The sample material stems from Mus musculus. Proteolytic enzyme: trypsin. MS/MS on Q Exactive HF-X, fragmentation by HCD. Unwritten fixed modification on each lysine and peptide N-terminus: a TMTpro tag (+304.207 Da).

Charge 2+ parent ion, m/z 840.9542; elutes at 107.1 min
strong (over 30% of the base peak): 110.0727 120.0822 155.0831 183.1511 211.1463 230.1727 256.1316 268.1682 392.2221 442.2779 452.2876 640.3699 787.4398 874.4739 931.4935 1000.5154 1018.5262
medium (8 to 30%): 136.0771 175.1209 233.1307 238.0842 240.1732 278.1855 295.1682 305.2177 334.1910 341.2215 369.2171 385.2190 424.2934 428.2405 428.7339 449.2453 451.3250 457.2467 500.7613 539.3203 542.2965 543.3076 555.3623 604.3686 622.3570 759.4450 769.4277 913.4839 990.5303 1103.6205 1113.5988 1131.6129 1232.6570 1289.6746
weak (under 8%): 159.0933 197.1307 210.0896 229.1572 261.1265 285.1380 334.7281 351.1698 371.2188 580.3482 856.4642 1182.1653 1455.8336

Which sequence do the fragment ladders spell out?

At charge 2+, a precursor m/z of 840.9542 gives a neutral mass of 1679.894 Da.

y series, C-terminal end first, starting from the mass of water plus a proton (19.018):
y2 295.1682: +276.1504 = a mass that would fit L/I + Y
y3 392.2221: +97.0539 = P
y4 449.2453: +57.0232 = G
Between the last y ion and the whole peptide (MH+): 1231.66 = unidentified residues

Beginning at a proton (1.007), read the b ions from the N-terminus:
b1 452.2876: +451.2803 = F with the terminal +304.21
b2 539.3203: +87.0327 = S
b3 640.3699: +101.0496 = T
b4 787.4398: +147.0699 = F
b5 874.4739: +87.0341 = S
b6 931.4935: +57.0196 = G
b7 1018.5262: +87.0327 = S
b8 1131.6129: +113.0867 = L/I
b9 1232.6570: +101.0441 = T
b10 1289.6746: +57.0176 = G
MH+ minus water minus the last b ion: 373.22 = unidentified residues

So far the sequence reads FSTFSGSLTGP[gap 276.1504], with masses in place of the unread parts. Each L may be isoleucine.

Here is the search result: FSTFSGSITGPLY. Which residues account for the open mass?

276.1504 Da is LY, whose residues add up to 276.147.
The whole peptide comes to 1679.873 Da, against 1679.894 measured.

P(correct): 0.99
Matched peaks:
imm. F 120.08
imm. Y 136.08
GP internal 155.08
PL-CO internal 183.15
PL internal 211.15
TGP internal 256.13
GPL internal 268.17
y_2 295.17
cleaved tag 305.22
ITGP internal 369.22
y_3 392.22
a_1 424.29
y_4 449.25
b_1 452.29
b_2 539.32
b_3-H2O 622.36
b_3 640.37
a_4 759.45
b_4-H2O 769.43
b_4 787.44
b_5-H2O 856.46
b_5 874.47
b_6-H2O 913.48
b_6 931.49
a_7 990.53
b_7-H2O 1000.52
b_7 1018.53
a_8 1103.62
b_8-H2O 1113.60
b_8 1131.61
b_9 1232.66
b_10 1289.67